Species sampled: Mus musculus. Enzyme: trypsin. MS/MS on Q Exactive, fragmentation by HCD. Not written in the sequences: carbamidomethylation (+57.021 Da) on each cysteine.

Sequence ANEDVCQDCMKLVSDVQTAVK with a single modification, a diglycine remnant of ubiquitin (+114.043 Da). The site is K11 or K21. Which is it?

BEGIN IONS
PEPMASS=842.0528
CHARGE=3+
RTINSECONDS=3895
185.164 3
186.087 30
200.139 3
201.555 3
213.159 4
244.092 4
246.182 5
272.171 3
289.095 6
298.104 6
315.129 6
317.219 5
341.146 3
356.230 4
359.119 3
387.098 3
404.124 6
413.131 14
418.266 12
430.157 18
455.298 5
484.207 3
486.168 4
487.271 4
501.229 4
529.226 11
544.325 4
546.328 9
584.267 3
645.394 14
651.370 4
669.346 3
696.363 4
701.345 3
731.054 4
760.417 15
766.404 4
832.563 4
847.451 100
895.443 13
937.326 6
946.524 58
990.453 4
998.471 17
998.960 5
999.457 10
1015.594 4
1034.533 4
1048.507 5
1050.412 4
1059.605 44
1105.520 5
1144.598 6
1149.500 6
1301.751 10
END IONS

The modified residue is K11: ANEDVCQDCMK[+114.0429]LVSDVQTAVK. The signal assigned to y8 at 847.451, y9 at 946.524 and y10 at 1059.605 is compatible with K11 and not with K21.

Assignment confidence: high, 99%
Peak assignments:
y8 847.451
y9 946.524
y10 1059.605
b2 186.087
b4 430.157
y16++ 998.471
y7 760.417
b4-NH3 413.131
y6 645.394
y4 418.266
b5 529.226
y11 1301.751
y5 546.328
b3-NH3 298.104
internal-CQ 289.095
internal-CQD 404.124
b3 315.129
y2 246.182
y3 317.219
y18++ 1105.520
internal-K[+114.0429]LV 455.298
a5 501.229
internal-LV 213.159
internal-NE 244.092
internal-MK[+114.0429]L 487.271
y11++ 651.370
internal-K[+114.0429]L 356.230
internal-NED 359.119
internal-LV-CO 185.164